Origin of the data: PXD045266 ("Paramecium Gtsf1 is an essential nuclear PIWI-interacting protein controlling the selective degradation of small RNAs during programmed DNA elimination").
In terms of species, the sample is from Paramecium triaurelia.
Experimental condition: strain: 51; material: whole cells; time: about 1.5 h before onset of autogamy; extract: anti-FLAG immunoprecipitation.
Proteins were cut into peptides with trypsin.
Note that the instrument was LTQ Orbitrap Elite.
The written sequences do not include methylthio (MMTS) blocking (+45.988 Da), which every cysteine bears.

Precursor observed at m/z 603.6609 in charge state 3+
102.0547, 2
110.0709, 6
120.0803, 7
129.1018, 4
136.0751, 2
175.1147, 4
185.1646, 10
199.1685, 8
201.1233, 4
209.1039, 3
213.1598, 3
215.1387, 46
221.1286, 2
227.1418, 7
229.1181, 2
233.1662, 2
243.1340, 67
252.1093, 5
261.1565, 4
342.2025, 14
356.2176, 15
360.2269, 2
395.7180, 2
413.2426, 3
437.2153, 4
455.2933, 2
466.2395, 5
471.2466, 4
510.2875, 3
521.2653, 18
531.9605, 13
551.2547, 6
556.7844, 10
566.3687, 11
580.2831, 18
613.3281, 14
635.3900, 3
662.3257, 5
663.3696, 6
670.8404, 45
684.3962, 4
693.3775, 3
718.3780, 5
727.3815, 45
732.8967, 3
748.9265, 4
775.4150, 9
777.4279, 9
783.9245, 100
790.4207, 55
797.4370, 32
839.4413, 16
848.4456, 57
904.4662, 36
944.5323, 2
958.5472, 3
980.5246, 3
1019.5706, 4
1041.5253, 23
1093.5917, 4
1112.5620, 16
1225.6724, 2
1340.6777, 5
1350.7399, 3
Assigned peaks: 102.0547 imm E; 110.0709 imm H; 136.0751 imm Y; 201.1233 int LD-28; 209.1039 int AH; 215.1387 a2; 229.1181 int LD; 243.1340 b2; 252.1093 int HN; 342.2025 int LLD; 356.2176 b3; 395.7180 y7(2+); 413.2426 int LDIA; 437.2153 int DIAH; 466.2395 y4; 471.2466 int ELLD; 510.2875 b9(2+); 521.2653 y9(2+); 556.7844 y10(2+); 580.2831 y5; 613.3281 y11(2+); 662.3257 y12-17(2+); 663.3696 b12-18(2+); 670.8404 y12(2+); 693.3775 y6; 718.3780 y13-18(2+); 727.3815 y13(2+); 775.4150 y14-17(2+); 783.9245 y14(2+); 790.4207 y7; 839.4413 y15-18(2+); 848.4456 y15(2+); 904.4662 y8; 1041.5253 y9; 1112.5620 y10; 1340.6777 y12
Best candidate: IELLDIAHNPLNGYAR, about even; alternatively IELIDIAHNPLNGYAR, about even
The sequence fits with Ile and with Leu.
Observed mass: 1807.961 Da